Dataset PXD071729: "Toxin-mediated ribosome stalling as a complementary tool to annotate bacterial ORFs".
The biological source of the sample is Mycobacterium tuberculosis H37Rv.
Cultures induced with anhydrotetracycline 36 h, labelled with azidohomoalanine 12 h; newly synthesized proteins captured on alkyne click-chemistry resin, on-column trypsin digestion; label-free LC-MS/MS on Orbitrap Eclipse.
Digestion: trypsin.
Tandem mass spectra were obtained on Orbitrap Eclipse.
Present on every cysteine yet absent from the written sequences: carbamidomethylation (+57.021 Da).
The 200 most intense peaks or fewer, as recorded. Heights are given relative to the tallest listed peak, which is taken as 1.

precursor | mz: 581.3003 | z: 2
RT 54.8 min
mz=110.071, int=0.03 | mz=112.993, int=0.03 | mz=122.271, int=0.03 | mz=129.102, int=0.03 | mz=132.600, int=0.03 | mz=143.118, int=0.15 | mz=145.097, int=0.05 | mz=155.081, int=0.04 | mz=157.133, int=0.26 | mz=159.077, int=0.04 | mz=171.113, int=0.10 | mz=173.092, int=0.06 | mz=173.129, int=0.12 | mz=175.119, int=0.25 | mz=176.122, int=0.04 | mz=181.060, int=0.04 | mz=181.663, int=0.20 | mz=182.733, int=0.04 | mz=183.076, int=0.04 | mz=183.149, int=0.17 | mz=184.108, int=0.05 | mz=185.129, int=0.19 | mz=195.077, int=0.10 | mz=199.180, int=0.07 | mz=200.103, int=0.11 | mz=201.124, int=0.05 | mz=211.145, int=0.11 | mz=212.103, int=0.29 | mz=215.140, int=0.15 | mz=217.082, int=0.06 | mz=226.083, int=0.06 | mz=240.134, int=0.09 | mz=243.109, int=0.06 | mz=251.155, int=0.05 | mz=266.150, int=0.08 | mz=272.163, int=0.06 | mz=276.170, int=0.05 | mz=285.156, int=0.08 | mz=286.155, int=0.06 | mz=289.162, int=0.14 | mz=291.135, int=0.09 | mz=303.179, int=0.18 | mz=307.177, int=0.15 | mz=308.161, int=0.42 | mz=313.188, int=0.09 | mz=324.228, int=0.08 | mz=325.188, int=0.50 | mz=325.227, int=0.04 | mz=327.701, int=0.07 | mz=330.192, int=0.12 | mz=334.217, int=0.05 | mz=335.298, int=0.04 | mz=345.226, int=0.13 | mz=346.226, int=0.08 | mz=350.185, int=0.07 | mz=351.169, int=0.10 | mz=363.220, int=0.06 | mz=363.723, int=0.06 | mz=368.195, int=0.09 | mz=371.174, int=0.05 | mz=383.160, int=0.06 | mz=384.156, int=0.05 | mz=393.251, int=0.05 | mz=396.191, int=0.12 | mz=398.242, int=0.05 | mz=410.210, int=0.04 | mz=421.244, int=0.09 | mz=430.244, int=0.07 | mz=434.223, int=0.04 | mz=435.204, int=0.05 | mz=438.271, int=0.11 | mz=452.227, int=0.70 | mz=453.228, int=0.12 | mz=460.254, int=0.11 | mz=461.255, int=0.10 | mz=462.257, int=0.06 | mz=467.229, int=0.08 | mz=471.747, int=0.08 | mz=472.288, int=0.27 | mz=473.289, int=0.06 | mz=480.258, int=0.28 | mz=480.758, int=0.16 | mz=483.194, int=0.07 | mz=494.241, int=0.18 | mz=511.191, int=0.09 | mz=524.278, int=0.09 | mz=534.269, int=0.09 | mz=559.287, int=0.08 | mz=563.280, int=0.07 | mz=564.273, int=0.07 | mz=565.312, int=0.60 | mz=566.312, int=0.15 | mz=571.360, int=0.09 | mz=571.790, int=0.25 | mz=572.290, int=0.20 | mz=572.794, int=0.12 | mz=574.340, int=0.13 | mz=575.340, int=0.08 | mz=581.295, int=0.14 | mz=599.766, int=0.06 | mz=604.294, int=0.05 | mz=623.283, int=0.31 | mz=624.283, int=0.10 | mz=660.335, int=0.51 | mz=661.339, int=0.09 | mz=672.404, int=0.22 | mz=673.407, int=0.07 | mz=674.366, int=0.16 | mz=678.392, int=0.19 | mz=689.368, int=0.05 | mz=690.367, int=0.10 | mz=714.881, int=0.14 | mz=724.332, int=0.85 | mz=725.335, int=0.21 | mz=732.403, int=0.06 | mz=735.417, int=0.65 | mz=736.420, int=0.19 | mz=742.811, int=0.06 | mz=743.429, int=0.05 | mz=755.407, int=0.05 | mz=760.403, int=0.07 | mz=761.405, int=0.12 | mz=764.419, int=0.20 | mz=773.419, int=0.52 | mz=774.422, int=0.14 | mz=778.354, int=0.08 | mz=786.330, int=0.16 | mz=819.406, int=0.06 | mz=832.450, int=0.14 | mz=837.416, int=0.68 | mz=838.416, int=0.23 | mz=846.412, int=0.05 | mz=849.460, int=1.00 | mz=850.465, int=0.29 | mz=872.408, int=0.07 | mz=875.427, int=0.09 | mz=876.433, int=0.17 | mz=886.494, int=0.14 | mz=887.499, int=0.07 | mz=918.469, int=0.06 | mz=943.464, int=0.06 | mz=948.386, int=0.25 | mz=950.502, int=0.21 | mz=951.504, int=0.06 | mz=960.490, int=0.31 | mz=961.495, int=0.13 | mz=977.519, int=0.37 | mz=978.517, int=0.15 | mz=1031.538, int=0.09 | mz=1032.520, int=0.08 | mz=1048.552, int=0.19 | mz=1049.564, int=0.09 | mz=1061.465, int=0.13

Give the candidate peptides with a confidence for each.
NPLLTEAM[+15.9949]TR
Certainty: 0.99

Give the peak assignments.
175.12	y1
176.12	y1 iso1
184.11	a2
195.08	b2-NH3
212.10	b2
276.17	y2
307.18	b3-H2O
308.16	b3-NH3
324.23	int PLL
325.19	b3
410.21	y7-H2O++
421.24	b4-NH3
430.24	y4-CH4SO
438.27	b4
494.24	y4
524.28	y9++
559.29	y5-CH4SO
623.28	y5
624.28	y5 iso1
660.34	y6-CH4SO
661.34	y6-CH4SO iso1
724.33	y6
725.34	y6 iso1
773.42	y7-CH4SO
774.42	y7-CH4SO iso1
819.41	y7-H2O
837.42	y7
838.42	y7 iso1
950.50	y8
951.50	y8 iso1
Likely interfering peptide: LAQNGLIYNR (2+), giving b2 185.13, y2 289.16, b3 313.19, y3 452.23, y4 565.31, y5 678.39, y6 735.42, y7 849.46, y8 977.52, y9 1048.55